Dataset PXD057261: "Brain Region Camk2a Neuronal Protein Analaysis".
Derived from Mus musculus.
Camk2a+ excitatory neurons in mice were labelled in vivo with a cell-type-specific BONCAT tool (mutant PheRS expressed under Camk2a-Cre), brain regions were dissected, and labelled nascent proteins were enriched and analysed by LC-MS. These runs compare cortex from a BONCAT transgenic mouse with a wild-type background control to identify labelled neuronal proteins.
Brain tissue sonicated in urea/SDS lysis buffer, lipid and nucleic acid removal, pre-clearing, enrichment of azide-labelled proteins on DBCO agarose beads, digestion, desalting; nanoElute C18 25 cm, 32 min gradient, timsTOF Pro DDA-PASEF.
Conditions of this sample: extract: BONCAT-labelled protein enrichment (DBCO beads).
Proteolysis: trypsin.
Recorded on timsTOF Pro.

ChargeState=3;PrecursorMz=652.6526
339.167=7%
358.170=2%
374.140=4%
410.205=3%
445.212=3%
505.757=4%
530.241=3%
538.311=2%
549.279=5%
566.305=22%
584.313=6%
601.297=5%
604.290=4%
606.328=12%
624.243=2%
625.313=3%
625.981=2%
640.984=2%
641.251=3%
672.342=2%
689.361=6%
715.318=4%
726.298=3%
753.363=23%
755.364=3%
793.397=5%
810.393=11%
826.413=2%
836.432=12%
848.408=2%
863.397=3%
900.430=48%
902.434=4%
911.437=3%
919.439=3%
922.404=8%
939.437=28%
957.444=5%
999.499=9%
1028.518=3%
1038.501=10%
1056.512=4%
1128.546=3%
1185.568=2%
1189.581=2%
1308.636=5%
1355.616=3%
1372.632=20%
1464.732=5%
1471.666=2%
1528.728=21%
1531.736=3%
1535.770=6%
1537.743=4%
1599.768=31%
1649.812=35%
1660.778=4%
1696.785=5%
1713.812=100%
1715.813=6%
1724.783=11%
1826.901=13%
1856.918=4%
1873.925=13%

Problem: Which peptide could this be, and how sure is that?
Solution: ELNARPM(ox)EVFM(ox)C(cam)SVLK - secure

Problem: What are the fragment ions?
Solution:
1713.812 y14
900.430 y7
1649.812 y14-CH4SO
1599.768 y13
939.437 b8-H2O
753.363 y6
566.305 b5-H2O
1528.728 y12
1372.632 y11
1826.901 y15
836.432 y7-CH4SO
606.328 y5
810.393 b7-H2O
1038.501 b9-H2O
999.499 y8
339.167 b3-H2O
584.313 b5
689.361 y6-CH4SO
1535.770 y13-CH4SO
957.444 b8
1696.785 y14-NH3
1464.732 y12-CH4SO
1308.636 y11-CH4SO
374.140 PM(ox)E internal
1056.512 b9
410.205 b4-H2O
1028.518 a9
1128.546 y9
530.241 RPM(ox)E internal
848.408 y14-H2O++
1185.568 b10-H2O

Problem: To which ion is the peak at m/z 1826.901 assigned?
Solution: The ion observed at m/z 1826.901 is y15. It represents the last 15 residues (LNARPMEVFMCSVLK), charge 1+.

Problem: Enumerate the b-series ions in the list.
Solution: b5, b8 and b9.